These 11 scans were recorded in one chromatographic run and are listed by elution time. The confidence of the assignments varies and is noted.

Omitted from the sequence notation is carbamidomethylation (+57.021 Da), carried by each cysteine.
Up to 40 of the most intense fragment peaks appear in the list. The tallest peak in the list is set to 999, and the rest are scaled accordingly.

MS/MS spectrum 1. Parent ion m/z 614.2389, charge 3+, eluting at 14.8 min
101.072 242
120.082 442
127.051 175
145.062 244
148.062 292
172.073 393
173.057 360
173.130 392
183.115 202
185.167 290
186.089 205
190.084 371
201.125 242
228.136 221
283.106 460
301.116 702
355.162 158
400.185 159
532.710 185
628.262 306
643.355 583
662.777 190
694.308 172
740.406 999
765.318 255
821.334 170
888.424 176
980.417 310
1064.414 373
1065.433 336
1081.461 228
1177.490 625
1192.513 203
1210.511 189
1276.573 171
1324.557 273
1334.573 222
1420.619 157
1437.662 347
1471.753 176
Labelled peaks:
1334.573 → y11-H2O
120.082 → imm. F
Ranking:
- FS[+79.9663]SSDSDFDDEEPRK - unlikely
- FSS[+79.9663]SDSDFDDEEPRK - unlikely
- FSSS[+79.9663]DSDFDDEEPRK - unlikely
- FSSSDS[+79.9663]DFDDEEPRK - unlikely
Too few site-determining ions to place the modification firmly.
Precursor neutral mass: 1839.695 Da
Likely also present: DGQVINETSQHHDDLE/3 at m/z 612.94, with y1 148.062, b2 173.057, b3 301.116, b4 400.185, y6 765.318, y9 1081.461

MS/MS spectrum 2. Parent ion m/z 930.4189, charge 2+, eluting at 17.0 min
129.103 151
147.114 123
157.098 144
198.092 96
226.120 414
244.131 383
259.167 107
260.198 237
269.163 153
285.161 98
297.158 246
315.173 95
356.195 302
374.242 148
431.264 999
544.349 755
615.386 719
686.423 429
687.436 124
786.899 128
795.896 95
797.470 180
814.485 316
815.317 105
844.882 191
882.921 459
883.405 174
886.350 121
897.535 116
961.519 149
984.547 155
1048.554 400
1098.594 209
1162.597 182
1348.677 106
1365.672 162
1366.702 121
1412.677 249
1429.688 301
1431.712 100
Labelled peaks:
147.114 → y1
260.198 → y2
374.242 → y3
431.264 → y4
544.349 → y5
615.386 → y6
686.423 → y7
814.485 → y8
961.519 → y9
1048.554 → y10
1162.597 → y11
157.098 → b2
244.131 → b3
984.547 → y10-CH4SO
1098.594 → y11-CH4SO
226.120 → b3-H2O
297.158 → b4-H2O
129.103 → a2
356.195 → int(ALGN)
Ranking:
- VGSASS[+79.9663]ENSM[+15.9949]QAALGNLK - likely
- VGSAS[+79.9663]SENSM[+15.9949]QAALGNLK - unlikely
Too few site-determining ions to place the modification firmly.
Precursor neutral mass: 1858.823 Da

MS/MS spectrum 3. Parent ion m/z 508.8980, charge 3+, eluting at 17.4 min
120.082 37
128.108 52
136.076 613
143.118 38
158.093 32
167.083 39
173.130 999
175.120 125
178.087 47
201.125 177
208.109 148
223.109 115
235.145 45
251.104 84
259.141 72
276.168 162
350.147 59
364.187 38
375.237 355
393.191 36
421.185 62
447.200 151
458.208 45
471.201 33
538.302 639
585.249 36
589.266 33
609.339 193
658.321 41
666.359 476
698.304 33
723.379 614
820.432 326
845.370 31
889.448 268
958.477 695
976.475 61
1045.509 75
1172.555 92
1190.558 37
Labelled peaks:
175.120 → y1
276.168 → y2
375.237 → y3
538.302 → y4
609.339 → y5
666.359 → y6
723.379 → y7
820.432 → y8
201.125 → b2
364.187 → b3
158.093 → y1-NH3
259.141 → y2-NH3
889.448 → y9-H3PO4
173.130 → a2
223.109 → int(YS-CO)
251.104 → int(YS)
136.076 → imm. Y
Ranking:
- SLYSSS[+79.9663]PGGAYVTR - likely
- SLYSS[+79.9663]SPGGAYVTR - unlikely
- SLYS[+79.9663]SSPGGAYVTR - unlikely
Too few site-determining ions to place the modification firmly.
Precursor neutral mass: 1523.672 Da

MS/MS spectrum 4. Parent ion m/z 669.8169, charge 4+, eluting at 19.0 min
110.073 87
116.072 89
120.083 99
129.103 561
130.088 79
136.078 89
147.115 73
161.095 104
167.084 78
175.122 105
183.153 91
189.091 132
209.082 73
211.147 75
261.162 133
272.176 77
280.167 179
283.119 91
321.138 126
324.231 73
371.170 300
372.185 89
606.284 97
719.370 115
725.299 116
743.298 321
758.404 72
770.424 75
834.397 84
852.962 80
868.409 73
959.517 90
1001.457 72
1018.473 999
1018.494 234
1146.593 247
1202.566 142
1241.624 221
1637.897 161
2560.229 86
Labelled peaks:
147.115 → y1
261.162 → y2
606.284 → y5
719.370 → y6
834.397 → y7
1018.473 → y9
1146.593 → y10
189.091 → b2
743.298 → b7
129.103 → y1-H2O
130.088 → y1-NH3
1001.457 → y9-NH3
1637.897 → y15-H3PO4
725.299 → b7-H2O
161.095 → a2
324.231 → int(PLL)
110.073 → imm. H
Ranking:
- TSSDHTNPTS[+79.9663]PLLVKPSDLSEENK - probable
Mass error: +2.1 ppm
Matched intensity: 57%
Precursor neutral mass: 2675.238 Da

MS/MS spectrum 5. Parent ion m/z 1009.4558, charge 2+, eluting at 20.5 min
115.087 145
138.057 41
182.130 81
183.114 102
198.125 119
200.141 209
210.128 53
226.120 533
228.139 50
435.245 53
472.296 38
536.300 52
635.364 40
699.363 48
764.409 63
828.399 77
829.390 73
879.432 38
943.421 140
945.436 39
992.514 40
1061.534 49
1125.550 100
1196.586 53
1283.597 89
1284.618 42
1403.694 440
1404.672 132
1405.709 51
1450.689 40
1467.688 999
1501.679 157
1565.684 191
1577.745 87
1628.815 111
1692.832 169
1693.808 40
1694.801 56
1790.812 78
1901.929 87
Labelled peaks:
435.245 → y3
536.300 → y4
699.363 → y5
828.399 → y6
943.421 → y7
1565.684 → y13
1790.812 → y15
945.436 → y16^2
228.139 → b2
472.296 → y4-CH4SO
635.364 → y5-CH4SO
764.409 → y6-CH4SO
879.432 → y7-CH4SO
992.514 → y8-CH4SO
1125.550 → y9-H3PO4
1196.586 → y10-H3PO4
1283.597 → y11-H3PO4
1467.688 → y13-H3PO4
1501.679 → y13-CH4SO
1692.832 → y15-H3PO4
210.128 → b2-H2O
200.141 → a2
Ranking:
- QVPQPSSAS[+79.9663]LDEYTLM[+15.9949]R - confident
Mass error: +5.3 ppm
Matched intensity: 55%
Precursor neutral mass: 2016.897 Da

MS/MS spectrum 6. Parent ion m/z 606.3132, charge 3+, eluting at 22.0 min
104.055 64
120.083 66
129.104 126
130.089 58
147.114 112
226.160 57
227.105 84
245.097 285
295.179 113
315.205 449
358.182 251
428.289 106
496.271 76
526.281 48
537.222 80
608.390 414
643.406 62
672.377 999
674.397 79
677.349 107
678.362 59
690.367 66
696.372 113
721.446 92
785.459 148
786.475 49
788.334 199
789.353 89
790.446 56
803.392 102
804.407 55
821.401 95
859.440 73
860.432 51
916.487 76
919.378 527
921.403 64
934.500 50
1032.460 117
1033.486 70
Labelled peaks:
147.114 → y1
315.205 → y3
428.289 → y4
672.377 → y6
785.459 → y7
788.334 → b8
919.378 → b9
1032.460 → b10
129.104 → y1-H2O
130.089 → y1-NH3
690.367 → b8-H3PO4
821.401 → b9-H3PO4
245.097 → int(PM[+15.9949])
358.182 → int(LPM[+15.9949])
104.055 → imm. M
Ranking:
- GSS[+79.9663]PKPPGMILPM[+15.9949]IPAK - likely
- GS[+79.9663]SPKPPGMILPM[+15.9949]IPAK - unlikely
Too few site-determining ions to place the modification firmly.
Precursor neutral mass: 1815.918 Da

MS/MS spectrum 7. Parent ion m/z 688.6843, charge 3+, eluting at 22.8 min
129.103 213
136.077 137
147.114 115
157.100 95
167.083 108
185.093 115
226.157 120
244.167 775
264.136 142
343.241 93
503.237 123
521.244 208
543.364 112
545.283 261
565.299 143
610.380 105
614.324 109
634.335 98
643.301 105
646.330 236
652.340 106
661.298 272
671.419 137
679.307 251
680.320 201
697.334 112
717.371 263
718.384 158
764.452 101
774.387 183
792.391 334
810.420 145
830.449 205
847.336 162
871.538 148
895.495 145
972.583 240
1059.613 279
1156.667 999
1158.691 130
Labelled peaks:
147.114 → y1
244.167 → y2
343.241 → y3
671.419 → y6
871.538 → y8
972.583 → y9
1059.613 → y10
1156.667 → y11
129.103 → y1-H2O
226.157 → y2-H2O
614.324 → int(PSTSLQ)
Ranking:
- ASS[+79.9663]PPSSTIPSTSLQLSVPK - possible
- AS[+79.9663]SPPSSTIPSTSLQLSVPK - unlikely
- ASSPPSS[+79.9663]TIPSTSLQLSVPK - unlikely
- ASSPPS[+79.9663]STIPSTSLQLSVPK - unlikely
Too few site-determining ions to place the modification firmly.
Precursor neutral mass: 2063.031 Da

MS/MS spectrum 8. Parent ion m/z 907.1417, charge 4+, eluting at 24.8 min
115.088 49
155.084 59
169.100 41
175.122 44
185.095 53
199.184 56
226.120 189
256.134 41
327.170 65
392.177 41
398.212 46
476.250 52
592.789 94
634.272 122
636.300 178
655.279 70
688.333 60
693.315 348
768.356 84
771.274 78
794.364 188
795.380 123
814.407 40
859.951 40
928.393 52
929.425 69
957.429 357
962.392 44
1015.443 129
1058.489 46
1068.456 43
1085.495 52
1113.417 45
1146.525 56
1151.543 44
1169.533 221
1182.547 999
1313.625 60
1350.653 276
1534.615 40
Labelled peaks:
175.122 → y1
392.177 → y3
636.300 → y5
693.315 → y6
794.364 → y7
957.429 → y8
1085.495 → y9
1182.547 → y10
1350.653 → y12
1068.456 → y9-NH3
1113.417 → b10-H2O
155.084 → int(PG)
169.100 → int(PA)
185.095 → int(SP)
226.120 → int(PQ)
256.134 → int(SPA)
Ranking:
- QTSTGSELCS[+79.9663]PGPGSGSFLEESPAPQYTGPFCGR - unlikely
- QTS[+79.9663]TGSELCSPGPGSGSFLEESPAPQYTGPFCGR - unlikely
- QTSTGS[+79.9663]ELCSPGPGSGSFLEESPAPQYTGPFCGR - unlikely
- QT[+79.9663]STGSELCSPGPGSGSFLEESPAPQYTGPFCGR - unlikely
Too few site-determining ions to place the modification firmly.
Precursor neutral mass: 3624.538 Da

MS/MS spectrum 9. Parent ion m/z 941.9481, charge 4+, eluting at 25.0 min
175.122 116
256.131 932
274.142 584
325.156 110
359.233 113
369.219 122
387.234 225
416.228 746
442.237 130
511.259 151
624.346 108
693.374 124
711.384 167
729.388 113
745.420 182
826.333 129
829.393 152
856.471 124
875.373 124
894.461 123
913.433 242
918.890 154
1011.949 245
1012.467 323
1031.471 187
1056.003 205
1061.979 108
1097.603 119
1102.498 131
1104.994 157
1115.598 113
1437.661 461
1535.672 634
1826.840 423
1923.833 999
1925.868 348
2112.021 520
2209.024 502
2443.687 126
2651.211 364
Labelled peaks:
175.122 → y1
416.228 → y4
826.333 → y8
875.373 → y17^2
918.890 → y18^2
1923.833 → y19
1011.949 → y20^2
1104.994 → y22^2
274.142 → b3
387.234 → b4
856.471 → b9
1115.598 → b12
829.393 → y9-H3PO4
1031.471 → y11-H3PO4
1102.498 → y12-H3PO4
1437.661 → y15-H3PO4
1012.467 → y21-H3PO4^2
1056.003 → y22-H3PO4^2
256.131 → b3-H2O
369.219 → b4-H2O
624.346 → b7-H2O
1097.603 → b12-H2O
359.233 → a4
442.237 → int(PSSAV)
Ranking:
- SSVLPSALTTSAPSSAVSVVSSVDPTHASDTGGES[+79.9663]PGSR - probable
Mass error: +5.5 ppm
Matched intensity: 61%
Precursor neutral mass: 3763.763 Da

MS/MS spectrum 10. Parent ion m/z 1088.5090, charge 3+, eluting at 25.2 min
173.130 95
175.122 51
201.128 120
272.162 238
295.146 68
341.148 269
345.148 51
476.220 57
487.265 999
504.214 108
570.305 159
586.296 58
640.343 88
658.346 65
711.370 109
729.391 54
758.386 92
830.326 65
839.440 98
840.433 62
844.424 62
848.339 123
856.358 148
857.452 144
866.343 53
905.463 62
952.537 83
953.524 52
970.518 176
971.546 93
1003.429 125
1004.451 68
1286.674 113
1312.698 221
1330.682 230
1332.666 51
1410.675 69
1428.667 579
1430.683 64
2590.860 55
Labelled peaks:
175.122 → y1
487.265 → y5
856.358 → y8
1003.429 → y9
1428.667 → y14
201.128 → b2
272.162 → b3
658.346 → b7
729.391 → b8
857.452 → b9
970.518 → b10
570.305 → y6-H3PO4
758.386 → y8-H3PO4
905.463 → y9-H3PO4
1330.682 → y14-H3PO4
1410.675 → y14-H2O
640.343 → b7-H2O
711.370 → b8-H2O
839.440 → b9-H2O
173.130 → a2
341.148 → int(PQD)
504.214 → int(PQDY)
Ranking:
- TVAISDAAQLPQDYCTTPGGTLFSTT[+79.9663]PGGTR - probable
Mass error: +6.1 ppm
Matched intensity: 74%
Precursor neutral mass: 3262.505 Da

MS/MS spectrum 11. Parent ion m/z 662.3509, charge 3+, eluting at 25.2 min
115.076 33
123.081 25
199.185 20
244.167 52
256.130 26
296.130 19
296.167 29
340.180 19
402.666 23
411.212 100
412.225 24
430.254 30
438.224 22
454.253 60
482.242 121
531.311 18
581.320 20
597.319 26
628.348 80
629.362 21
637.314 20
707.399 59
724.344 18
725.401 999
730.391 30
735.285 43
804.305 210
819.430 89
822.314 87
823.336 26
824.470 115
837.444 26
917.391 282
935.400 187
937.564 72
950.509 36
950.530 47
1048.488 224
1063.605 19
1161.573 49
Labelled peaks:
244.167 → y2
628.348 → y5
725.401 → y6
824.470 → y7
937.564 → y8
735.285 → b6
822.314 → b7
935.400 → b8
1048.488 → b9
1161.573 → b10
707.399 → y6-H2O
411.212 → b4-H3PO4
637.314 → b6-H3PO4
724.344 → b7-H3PO4
804.305 → b7-H2O
917.391 → b8-H2O
950.509 → b9-H3PO4
1063.605 → b10-H3PO4
482.242 → int(PPTW)
Ranking:
- RNS[+79.9663]APESILLVPPTWPK - confident
Mass error: +6.3 ppm
Matched intensity: 81%
Precursor neutral mass: 1984.031 Da

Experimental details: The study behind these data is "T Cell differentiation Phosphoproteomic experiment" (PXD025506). The sample was taken from Mus musculus. The study asks how T cell receptor, TGF-beta receptor and IL-6 receptor signals combine to shape early kinase signalling during regulatory T cell versus Th17 induction. D10.G4.1 mouse CD4+ T cells were left unactivated or stimulated for 10 min with combinations of CD3/CD28 beads, TGF-beta1 and IL-6 (four biological replicates), and phosphopeptides were quantified label-free. Cells lysed in SDS, S-trap digestion with trypsin, C18 desalting, Fe-NTA phosphopeptide enrichment on AssayMAP Bravo; nanoACQUITY C18 100-min gradient, Q Exactive positive mode DDA, PEAKS label-free quantitation. Recorded for this sample: strain: D10.G4.1 T cell line; material: CD4+ T cells; time: 10 min; medium: RPMI 1640 with 10% fetal bovine serum and IL-2; extract: Fe-NTA phosphopeptide enrichment of tryptic digest. Protease for the digest: trypsin. Spectra from Q Exactive HF.